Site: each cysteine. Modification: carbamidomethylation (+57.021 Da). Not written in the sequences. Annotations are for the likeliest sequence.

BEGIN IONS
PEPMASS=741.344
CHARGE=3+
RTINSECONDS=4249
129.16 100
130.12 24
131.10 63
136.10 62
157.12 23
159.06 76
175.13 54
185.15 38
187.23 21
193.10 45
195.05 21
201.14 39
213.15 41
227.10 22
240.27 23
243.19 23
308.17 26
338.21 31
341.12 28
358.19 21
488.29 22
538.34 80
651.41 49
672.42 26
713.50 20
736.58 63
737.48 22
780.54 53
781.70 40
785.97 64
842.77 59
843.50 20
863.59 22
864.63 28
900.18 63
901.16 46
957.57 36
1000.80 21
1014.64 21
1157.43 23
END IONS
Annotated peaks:
175.13,y1
338.21,y2
538.34,y4
651.41,y5
780.54,y6
1157.43,y9
159.06,b2
842.77,b14++
157.12,y1-H2O
131.10,a2
488.29,a5
136.10,immonium Y
Candidate peptides:
- SAEDLEKYETEM[+15.9949]ELSLYR [90%]
Modified residues: oxidation on M12
Chemical formula: C95H148N22O37S
Theoretical neutral mass: 2221.0096 Da
Explained intensity: 38%
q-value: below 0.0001
Protein match: DUF2469 family protein (MSMEI_2382, I7FBG0)
Location: 2-19
Organism: Mycolicibacterium smegmatis

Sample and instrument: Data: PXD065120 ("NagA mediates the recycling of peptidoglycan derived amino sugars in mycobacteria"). The sample analysed here came from Mycolicibacterium smegmatis. Experimental condition: material: whole cells; medium: Middlebrook 7H9; time: mid-exponential phase (OD600 0.8); genotype: wild type. Proteolytic enzyme: trypsin. Recorded on Orbitrap Fusion. Fragment m/z values are accurate only to about 0.5.